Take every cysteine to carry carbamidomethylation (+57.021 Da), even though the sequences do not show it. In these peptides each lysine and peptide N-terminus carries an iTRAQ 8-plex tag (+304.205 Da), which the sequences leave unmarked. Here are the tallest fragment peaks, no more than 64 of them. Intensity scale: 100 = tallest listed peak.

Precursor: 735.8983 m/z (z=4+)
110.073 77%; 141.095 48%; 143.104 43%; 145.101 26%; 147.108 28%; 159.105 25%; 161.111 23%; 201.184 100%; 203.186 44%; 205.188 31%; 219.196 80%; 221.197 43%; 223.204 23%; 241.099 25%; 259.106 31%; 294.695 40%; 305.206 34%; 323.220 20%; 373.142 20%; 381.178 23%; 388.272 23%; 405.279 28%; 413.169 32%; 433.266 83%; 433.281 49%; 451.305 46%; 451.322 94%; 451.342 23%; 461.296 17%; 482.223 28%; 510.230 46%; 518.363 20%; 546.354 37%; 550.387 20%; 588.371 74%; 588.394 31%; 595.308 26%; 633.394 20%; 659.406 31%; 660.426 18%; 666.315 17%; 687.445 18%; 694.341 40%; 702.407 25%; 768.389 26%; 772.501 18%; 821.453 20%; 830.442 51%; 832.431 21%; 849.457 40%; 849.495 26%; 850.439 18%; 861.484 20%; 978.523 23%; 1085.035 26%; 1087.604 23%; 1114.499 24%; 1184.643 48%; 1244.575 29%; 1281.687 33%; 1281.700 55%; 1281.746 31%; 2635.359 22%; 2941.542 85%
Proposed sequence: QISSEMSCKPPGEEIAHK (prob. 0.75) / QISSEM[+15.9949]ACKPPGEEIAHK (prob. 0.25)
More than one sequence is compatible with the scan.
Ions assigned for the first candidate:
- Imm-H, 110.07
- y2++, 294.70
- int PPGE, 381.18
- a1, 405.28
- b1, 433.27
- y1, 451.32
- a2, 518.36
- b2, 546.35
- y2, 588.37
- b3, 633.39
- y3, 659.41
- b4-H2O, 702.41
- y4, 772.50
- b9++, 830.44
- b5-NH3, 832.43
- b5, 849.46
- b14++, 1085.04
- y7, 1087.60
- y8, 1184.64
- y9, 1281.70

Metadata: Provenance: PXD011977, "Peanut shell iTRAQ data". In terms of species, the sample is from Arachis hypogaea. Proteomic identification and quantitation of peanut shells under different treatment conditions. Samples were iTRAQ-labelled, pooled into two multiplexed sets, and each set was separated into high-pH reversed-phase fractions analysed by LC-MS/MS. Experimental condition: run type: fraction series; material: shell; extract: high-pH reversed-phase peptide fraction; itraq channels: mixed treatment conditions. The sample was digested using trypsin. The experiment used TripleTOF 5600 as its mass spectrometer.